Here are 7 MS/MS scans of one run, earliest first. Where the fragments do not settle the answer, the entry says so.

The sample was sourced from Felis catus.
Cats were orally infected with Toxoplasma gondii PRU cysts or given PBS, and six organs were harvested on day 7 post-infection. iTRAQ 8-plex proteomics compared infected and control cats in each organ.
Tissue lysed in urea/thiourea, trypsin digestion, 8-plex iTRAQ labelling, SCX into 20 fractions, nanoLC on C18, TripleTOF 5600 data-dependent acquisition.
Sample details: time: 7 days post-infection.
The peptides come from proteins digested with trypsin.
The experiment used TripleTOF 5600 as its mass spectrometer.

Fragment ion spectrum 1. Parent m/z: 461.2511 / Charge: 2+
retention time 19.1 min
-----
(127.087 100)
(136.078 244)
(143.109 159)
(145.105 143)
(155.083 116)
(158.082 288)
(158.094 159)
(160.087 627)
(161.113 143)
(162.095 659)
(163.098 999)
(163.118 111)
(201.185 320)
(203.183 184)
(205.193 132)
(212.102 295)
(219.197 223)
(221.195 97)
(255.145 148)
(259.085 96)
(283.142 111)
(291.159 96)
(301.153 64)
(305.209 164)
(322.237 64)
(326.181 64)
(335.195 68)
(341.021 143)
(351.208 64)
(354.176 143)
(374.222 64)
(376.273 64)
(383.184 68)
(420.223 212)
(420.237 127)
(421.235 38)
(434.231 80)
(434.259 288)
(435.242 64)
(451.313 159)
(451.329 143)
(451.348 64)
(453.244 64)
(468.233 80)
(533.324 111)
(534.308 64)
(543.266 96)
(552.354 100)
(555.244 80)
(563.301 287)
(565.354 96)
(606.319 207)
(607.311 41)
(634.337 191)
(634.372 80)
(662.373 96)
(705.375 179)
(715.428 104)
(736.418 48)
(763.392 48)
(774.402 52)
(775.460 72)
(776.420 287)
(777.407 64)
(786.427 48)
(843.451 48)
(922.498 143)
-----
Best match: unknown

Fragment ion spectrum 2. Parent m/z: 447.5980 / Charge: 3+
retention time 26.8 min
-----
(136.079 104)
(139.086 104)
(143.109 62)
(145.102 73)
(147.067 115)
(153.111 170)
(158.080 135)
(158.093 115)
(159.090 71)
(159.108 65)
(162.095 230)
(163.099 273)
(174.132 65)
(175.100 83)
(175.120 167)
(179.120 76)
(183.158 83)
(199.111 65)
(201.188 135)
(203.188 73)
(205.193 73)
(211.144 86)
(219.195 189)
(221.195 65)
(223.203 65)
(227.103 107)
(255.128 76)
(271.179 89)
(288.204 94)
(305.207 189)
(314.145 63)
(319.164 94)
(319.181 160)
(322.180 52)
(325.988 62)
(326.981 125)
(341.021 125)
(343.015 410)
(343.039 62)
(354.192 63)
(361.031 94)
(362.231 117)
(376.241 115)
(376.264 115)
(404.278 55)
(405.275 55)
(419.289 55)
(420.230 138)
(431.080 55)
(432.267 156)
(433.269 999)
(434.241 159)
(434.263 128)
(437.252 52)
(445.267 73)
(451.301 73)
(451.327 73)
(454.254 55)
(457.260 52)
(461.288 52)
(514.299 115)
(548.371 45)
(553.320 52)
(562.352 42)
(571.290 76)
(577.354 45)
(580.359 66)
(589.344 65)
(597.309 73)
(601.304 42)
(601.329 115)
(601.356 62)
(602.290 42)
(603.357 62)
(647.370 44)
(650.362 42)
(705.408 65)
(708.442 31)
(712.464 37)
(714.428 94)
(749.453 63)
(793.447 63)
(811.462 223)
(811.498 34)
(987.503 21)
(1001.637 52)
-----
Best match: (+304.21)-AGPPLSPELR (prob. 90%)
Elemental formula: C53[13C]7H101N16[15N]O17; Calculated mass: 1339.7767 Da; Precursor error: -3.3 ppm; Bonds covered: 7 of 9; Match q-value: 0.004
Fragment assignments:
m/z 433.269: b2
m/z 811.462: y7
m/z 175.120: y1
m/z 158.093: y1-NH3
m/z 514.299: y4
m/z 601.329: y5
m/z 288.204: y2
m/z 714.428: y6
m/z 271.179: y2-NH3
m/z 793.447: y7-H2O
m/z 405.275: a2

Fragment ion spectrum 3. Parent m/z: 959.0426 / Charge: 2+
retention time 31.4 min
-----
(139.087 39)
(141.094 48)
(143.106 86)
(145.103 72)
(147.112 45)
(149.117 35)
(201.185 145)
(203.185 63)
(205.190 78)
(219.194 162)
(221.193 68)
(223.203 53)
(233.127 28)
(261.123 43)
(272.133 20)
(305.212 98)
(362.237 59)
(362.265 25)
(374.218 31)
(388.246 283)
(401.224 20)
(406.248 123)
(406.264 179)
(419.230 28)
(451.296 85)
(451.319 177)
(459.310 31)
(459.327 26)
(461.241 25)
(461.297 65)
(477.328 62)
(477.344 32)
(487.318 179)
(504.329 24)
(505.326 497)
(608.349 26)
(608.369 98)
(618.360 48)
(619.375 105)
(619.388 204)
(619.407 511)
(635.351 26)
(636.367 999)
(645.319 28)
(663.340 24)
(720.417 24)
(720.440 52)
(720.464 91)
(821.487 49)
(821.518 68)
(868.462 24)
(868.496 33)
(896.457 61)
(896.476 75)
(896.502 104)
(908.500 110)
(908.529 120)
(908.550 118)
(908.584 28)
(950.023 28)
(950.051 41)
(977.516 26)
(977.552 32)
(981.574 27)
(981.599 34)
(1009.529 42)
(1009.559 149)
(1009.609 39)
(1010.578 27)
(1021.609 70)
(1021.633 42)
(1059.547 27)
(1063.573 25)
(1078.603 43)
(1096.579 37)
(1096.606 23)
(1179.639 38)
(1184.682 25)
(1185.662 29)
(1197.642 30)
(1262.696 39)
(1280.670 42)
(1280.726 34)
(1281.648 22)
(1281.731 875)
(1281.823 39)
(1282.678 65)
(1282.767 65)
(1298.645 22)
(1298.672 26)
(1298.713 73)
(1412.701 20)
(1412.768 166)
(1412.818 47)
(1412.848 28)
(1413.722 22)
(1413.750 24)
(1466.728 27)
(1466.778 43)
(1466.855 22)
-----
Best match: (+304.21)-TVMPYISTTPAK(+304.21) (prob. 99%)
Elemental formula: C73[13C]14H145N19[15N]2O24S; Calculated mass: 1916.0902 Da; Precursor error: -10.2 ppm; Bonds covered: 10 of 11; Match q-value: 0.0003
Fragment assignments:
m/z 636.367: b3
m/z 1281.731: y9
m/z 619.407: y3
m/z 505.326: b2
m/z 487.318: b2-H2O
m/z 406.264: b1
m/z 451.319: y1
m/z 1412.768: y10
m/z 1009.559: b6
m/z 908.529: y6
m/z 608.369: a3
m/z 305.212: tag ion
m/z 720.464: y4
m/z 896.476: b5
m/z 1298.713: b9
m/z 1021.609: y7
m/z 821.518: y5
m/z 477.328: a2
m/z 618.360: b3-H2O
m/z 261.123: int. PY
m/z 1466.778: b11
m/z 1078.603: b7-H2O
m/z 1280.670: b9-H2O
m/z 950.051: precursor-H2O 2+
m/z 1179.639: b8-H2O
m/z 1197.642: b8
m/z 233.127: int. PY-CO
m/z 981.574: a6
m/z 461.241: int. PYIS
m/z 1184.682: y8
m/z 1096.606: b7

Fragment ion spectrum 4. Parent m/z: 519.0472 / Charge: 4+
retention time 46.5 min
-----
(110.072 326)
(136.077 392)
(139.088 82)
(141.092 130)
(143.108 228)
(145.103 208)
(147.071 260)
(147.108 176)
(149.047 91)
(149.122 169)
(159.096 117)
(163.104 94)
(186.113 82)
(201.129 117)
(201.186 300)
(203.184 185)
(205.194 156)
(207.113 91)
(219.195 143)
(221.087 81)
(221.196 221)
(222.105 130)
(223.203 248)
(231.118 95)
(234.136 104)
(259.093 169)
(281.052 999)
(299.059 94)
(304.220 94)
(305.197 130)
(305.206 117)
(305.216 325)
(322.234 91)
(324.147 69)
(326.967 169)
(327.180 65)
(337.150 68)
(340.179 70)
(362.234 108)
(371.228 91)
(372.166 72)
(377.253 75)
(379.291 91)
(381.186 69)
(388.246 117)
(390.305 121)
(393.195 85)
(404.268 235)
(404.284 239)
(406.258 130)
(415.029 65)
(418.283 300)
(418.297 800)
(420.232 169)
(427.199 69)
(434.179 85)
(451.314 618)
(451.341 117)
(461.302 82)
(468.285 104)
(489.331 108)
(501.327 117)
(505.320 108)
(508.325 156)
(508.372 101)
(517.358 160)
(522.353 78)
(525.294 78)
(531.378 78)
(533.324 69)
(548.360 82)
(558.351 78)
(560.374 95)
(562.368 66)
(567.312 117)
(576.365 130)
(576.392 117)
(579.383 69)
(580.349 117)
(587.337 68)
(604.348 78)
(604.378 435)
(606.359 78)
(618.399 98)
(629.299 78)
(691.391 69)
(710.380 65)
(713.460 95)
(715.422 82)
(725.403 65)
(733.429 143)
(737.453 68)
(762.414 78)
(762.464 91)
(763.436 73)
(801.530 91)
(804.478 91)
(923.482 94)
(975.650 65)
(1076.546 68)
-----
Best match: no confident match

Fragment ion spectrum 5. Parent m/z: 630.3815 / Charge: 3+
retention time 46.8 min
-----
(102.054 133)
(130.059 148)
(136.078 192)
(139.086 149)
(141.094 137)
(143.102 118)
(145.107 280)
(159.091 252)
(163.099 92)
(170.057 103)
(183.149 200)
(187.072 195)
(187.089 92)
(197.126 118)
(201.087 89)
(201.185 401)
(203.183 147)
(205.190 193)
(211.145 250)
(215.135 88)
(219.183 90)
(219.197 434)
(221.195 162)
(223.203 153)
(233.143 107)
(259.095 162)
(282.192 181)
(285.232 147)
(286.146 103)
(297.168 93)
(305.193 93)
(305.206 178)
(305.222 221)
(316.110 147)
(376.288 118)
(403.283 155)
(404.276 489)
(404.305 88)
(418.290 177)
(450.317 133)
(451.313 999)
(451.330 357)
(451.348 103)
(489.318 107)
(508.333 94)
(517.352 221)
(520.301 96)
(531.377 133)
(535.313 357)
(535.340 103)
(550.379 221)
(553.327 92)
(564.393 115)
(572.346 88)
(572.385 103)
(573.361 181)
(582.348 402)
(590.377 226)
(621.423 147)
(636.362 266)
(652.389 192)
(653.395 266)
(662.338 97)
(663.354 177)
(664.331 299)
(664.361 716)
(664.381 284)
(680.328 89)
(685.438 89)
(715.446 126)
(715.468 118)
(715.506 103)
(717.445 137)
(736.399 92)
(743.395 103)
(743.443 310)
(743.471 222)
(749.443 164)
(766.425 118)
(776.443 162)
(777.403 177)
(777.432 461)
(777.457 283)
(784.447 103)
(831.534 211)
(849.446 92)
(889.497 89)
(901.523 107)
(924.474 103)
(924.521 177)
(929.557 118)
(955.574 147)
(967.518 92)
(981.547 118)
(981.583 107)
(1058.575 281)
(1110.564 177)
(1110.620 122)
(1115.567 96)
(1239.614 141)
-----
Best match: unknown

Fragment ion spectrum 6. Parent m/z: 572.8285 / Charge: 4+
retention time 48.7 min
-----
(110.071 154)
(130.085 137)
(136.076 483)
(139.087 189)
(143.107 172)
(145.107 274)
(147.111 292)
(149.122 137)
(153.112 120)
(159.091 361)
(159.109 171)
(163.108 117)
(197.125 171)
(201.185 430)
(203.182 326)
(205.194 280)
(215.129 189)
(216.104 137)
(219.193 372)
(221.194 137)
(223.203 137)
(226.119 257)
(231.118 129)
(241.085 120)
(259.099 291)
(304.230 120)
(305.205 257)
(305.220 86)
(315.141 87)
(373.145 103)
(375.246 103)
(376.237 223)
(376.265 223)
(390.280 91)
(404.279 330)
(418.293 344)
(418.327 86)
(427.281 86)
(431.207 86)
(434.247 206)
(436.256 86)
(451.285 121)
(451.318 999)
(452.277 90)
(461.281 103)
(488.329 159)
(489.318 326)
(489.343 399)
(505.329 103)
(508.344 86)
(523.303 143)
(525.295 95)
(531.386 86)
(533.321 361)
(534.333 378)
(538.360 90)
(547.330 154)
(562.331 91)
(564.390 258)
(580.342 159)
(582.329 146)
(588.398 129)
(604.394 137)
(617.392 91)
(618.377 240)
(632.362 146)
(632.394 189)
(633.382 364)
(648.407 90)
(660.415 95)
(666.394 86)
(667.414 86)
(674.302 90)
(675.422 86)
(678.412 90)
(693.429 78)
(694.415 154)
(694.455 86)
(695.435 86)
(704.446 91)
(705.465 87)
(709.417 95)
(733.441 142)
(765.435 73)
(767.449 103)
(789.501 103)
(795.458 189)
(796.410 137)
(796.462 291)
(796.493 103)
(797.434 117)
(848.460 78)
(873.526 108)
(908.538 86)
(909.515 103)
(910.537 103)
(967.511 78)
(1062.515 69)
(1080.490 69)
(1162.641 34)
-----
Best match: (+304.21)-LSVAFLTSEMIVGQGK(+304.21) (prob. 40%); else something unlisted (prob. 60%)
Fragment assignments:
m/z 451.318: y1
m/z 418.293: b1
m/z 604.394: b3
m/z 505.329: b2
m/z 675.422: b4
m/z 508.344: y2
m/z 693.429: y4

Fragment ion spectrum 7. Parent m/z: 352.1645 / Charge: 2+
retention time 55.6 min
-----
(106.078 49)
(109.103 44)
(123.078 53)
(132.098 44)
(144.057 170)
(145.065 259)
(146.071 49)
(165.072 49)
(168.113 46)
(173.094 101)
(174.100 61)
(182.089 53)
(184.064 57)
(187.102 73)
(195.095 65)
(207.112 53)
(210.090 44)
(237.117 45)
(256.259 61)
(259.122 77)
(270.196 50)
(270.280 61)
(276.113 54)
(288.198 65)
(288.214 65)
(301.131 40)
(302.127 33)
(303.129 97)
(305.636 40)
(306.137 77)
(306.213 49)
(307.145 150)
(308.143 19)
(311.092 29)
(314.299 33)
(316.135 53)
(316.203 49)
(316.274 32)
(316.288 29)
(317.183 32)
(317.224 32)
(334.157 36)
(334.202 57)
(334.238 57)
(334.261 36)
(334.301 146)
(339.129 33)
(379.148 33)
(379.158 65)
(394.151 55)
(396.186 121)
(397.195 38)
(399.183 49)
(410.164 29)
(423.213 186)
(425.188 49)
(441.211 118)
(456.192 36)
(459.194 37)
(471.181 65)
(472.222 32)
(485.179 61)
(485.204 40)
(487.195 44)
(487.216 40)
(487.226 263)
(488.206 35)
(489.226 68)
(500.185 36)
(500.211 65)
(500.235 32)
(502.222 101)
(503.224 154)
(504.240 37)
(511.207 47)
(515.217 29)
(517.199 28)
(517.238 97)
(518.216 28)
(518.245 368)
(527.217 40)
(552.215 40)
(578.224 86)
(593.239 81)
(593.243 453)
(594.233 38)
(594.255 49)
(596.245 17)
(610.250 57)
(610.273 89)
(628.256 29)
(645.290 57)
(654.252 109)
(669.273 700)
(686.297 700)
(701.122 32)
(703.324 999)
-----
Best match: no peptide assigned